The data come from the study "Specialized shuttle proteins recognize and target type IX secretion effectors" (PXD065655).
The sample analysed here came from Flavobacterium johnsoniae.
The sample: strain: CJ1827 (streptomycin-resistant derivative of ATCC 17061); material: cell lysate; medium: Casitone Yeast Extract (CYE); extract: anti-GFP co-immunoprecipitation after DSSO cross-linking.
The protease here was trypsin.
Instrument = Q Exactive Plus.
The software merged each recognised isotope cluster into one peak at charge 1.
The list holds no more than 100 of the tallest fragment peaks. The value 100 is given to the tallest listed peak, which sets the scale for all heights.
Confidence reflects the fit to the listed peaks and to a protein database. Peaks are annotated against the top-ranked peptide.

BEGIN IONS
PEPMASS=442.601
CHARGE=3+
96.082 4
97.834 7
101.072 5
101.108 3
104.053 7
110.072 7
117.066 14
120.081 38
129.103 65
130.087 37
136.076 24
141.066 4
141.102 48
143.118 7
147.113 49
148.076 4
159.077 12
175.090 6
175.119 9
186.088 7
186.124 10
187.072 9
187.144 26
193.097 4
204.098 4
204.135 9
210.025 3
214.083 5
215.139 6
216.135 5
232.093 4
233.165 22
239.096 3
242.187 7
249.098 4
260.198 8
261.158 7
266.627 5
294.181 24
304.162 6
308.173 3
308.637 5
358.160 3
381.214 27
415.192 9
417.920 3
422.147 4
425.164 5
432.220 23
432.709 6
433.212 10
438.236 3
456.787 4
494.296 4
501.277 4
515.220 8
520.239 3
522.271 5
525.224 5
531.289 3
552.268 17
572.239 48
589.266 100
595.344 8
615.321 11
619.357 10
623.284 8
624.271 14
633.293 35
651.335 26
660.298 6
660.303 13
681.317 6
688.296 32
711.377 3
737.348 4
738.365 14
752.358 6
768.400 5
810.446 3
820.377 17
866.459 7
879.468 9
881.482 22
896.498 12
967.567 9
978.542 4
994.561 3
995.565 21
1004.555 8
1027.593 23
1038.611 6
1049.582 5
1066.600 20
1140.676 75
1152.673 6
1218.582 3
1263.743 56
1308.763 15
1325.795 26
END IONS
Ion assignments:
m/z 1140.68: y10
m/z 129.10: y1-H2O
m/z 147.11: y1
m/z 141.10: b2-H2O²⁺
m/z 130.09: y1-NH3
m/z 1325.80: p
m/z 1027.59: y9
m/z 995.57: b8
m/z 1066.60: b9
m/z 896.50: b7
m/z 967.57: a8
m/z 879.47: b7-NH3
m/z 260.20: y2
m/z 242.19: y2-H2O
m/z 1038.61: a9
m/z 101.07: imm Q
m/z 1049.58: b9-NH3
m/z 456.79: y8²⁺
m/z 978.54: b8-NH3
m/z 101.11: imm K
Putative IDs:
  K(+57.02)LDRPTQVALK (tentative, 45%)
  (+57.02)-KLDRPTQVALK (tentative, 45%)
Same sequence; the site is what is uncertain.